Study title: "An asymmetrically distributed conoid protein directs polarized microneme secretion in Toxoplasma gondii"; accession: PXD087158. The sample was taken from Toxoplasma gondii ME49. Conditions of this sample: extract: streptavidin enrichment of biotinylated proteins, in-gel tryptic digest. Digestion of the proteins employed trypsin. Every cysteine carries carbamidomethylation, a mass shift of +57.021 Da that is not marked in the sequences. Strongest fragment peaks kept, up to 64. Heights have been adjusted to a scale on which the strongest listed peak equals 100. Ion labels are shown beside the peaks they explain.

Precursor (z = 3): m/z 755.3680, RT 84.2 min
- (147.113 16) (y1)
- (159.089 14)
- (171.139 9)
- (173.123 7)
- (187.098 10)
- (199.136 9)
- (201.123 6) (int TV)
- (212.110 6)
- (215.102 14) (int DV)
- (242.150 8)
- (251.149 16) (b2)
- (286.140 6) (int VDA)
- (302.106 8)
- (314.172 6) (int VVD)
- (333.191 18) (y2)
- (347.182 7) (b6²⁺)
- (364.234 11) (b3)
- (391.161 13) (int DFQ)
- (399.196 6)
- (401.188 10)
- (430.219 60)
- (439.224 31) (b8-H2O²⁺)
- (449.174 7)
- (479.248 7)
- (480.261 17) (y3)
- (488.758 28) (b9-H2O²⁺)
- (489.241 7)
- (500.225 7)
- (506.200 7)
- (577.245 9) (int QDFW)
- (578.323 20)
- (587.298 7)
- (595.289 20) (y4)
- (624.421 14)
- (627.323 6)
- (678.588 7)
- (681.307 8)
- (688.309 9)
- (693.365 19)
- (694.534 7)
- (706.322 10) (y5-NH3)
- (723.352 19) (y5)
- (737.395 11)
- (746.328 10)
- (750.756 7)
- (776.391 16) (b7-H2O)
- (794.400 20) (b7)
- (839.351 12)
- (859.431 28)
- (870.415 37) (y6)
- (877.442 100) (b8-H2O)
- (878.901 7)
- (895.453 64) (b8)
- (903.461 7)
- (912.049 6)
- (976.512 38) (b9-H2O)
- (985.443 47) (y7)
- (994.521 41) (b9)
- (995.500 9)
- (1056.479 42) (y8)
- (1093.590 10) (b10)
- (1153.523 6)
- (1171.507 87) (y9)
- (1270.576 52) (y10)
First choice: LHIDVDTTVVDADFQDFWK
How sure: 0.99
Other contenders: none
Modifications: none
Precursor error: +1.1 ppm
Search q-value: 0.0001
Neutral mass: 2263.082 Da
Order not shown by the fragments: L1-H2, D4-D6